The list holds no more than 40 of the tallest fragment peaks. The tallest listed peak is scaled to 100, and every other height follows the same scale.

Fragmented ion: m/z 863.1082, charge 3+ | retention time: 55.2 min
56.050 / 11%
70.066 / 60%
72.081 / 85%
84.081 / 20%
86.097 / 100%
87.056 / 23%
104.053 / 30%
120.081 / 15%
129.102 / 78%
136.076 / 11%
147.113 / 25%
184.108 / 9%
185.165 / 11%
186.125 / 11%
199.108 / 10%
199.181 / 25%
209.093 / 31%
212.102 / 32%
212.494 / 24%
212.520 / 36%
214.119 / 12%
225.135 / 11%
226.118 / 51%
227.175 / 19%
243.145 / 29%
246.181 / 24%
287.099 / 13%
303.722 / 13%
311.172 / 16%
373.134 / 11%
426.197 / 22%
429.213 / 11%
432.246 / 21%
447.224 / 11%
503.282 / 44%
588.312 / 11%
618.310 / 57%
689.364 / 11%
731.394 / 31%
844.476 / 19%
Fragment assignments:
P immonium	70.066
V immonium	72.081
K-NH3 immonium	84.081
L/I immonium	86.097
a1	87.056
M immonium	104.053
F immonium	120.081
y1-H2O	129.102
y1	147.113
internal PN-CO	184.108
internal NV-CO	186.125
internal PT	199.108
internal II-CO	199.181
internal PN	212.102
internal NV	214.119
b2-H2O	225.135
b2-NH3	226.118
internal II	227.175
b2	243.145
y2	246.181
internal GDN	287.099
internal PNV	311.172
internal N[+0.9840]AGE	373.134
internal PNVD	426.197
y4	432.246
internal PTFT	447.224
y5	503.282
b5	588.312
y6	618.310
b6	689.364
y7	731.394
y8	844.476
Ranked matches:
1. NKPTFTPNVDMGDNVIIIN[+0.9840]AGEVK, probability 90%
Modified residues: deamidation on N19 | Elemental formula: C113H183N29O38S | Precursor error: +1.1 ppm | Intensity explained: 86% | Cleavages seen: 10 of 23 | Species: Fructobacillus tropaeoli | Precursor neutral mass: 2586.303 Da

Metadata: The sample material stems from Fructobacillus tropaeoli. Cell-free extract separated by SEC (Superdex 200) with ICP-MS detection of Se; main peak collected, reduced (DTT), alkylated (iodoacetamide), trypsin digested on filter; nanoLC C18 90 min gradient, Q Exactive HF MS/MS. The enzyme used for digestion was trypsin. Spectra from Q Exactive HF, fragmentation method HCD.